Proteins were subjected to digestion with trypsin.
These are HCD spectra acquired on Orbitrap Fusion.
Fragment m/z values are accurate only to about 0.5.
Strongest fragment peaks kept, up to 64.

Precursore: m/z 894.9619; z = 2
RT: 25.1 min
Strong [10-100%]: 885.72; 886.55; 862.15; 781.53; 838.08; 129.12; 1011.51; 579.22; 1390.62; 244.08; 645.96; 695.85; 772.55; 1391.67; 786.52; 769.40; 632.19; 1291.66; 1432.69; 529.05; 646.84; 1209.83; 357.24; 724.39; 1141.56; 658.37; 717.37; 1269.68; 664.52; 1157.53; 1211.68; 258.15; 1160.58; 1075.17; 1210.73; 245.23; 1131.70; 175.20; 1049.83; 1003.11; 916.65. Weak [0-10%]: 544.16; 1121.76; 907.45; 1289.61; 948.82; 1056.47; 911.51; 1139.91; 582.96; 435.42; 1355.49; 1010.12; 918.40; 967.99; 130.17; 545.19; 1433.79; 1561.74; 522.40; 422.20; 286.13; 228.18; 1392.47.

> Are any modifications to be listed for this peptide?
No.

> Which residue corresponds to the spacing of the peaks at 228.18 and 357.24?
A difference of 129.06 is observed; it matches glutamate (E), residue mass 129.04.

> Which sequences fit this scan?
VKEYEEEIHSLKER
Match confidence: 0.99

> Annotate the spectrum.
y1 (175.20) | b2 (228.18) | y2-H2O (286.13) | b3 (357.24) | b9^2 (579.22) | b5-NH3 (632.19) | y6 (769.40) | y12-H2O^2 (772.55) | y12^2 (781.53) | precursor-H2O^2 (885.72) | b7 (907.45) | y8 (1011.51) | b9 (1157.53) | y10 (1269.68) | y11 (1432.69) | y11 iso1 (1433.79) | y12 (1561.74)

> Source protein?
Ras/Rap GTPase-activating protein SynGAP (Syngap1, F6SEU4), residues 1192 to 1205.

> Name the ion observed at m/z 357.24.
The ion at m/z 357.24 is b3, corresponding to the first 3 residues (VKE), charge 1+.

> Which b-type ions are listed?
b2, b3, b7 and b9.